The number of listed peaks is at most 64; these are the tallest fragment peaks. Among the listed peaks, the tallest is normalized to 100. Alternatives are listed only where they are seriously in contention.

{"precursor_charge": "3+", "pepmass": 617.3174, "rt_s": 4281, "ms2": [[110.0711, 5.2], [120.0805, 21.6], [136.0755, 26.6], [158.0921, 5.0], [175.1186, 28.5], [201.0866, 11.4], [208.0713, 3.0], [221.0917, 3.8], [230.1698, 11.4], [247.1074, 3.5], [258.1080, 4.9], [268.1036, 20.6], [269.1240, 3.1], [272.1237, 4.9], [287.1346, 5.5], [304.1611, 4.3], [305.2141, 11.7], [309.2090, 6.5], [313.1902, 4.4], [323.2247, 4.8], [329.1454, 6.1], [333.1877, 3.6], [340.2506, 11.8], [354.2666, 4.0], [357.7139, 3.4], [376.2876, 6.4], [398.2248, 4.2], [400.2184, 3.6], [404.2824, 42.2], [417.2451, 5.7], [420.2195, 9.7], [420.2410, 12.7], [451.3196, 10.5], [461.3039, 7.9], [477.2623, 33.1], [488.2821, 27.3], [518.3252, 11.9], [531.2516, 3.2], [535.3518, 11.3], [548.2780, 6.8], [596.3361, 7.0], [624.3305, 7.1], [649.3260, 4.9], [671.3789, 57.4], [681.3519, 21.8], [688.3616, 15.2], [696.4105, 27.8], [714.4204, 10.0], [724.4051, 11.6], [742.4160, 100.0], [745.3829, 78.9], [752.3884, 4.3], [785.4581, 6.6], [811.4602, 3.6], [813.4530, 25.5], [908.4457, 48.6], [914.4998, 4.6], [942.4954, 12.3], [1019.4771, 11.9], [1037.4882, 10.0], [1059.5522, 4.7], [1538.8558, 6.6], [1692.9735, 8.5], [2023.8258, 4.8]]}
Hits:
#1 (tmtpro)-VGGH(ox)AAEYGAEALER (90%)
Mods: a TMTpro tag on the N-terminus and oxidation on H4
Elemental formula: C73[13C]7H125N21[15N]2O27
Calculated monoisotopic mass: 1848.9291 Da
Precursor mass error: +0.7 ppm
Backbone bonds with an ion: 13 of 14
Source protein: Hemoglobin subunit alpha (HBA, P01966)
Location: 18-32
Order not shown by the fragments: A10-E11
Peak assignments: 175.12 (y1), 304.16 (y2), 417.25 (y3), 488.28 (y4), 688.36 (y6), 745.38 (y7), 908.45 (y8), 1037.49 (y9), 404.28 (b1), 461.30 (b2), 518.33 (b3), 671.38 (b4), 742.42 (b5), 813.45 (b6), 942.50 (b7), 158.09 (y1-NH3), 287.13 (y2-NH3), 400.22 (y3-NH3), 1019.48 (y9-H2O), 724.41 (b5-H2O), 398.22 (b6-H2O++), 376.29 (a1), 714.42 (a5), 785.46 (a6), 914.50 (a7), 201.09 (int AE), 221.09 (int YG), 258.11 (int GAE), 268.10 (int GGH(ox)), 272.12 (int AAE), 329.15 (int GAEA), 110.07 (imm H), 136.08 (imm Y), 305.21 (whole tag)

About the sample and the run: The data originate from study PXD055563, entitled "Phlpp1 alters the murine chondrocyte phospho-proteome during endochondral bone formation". Derived from Mus musculus. The sample was digested using trypsin. Note that the instrument was Orbitrap Fusion Lumos.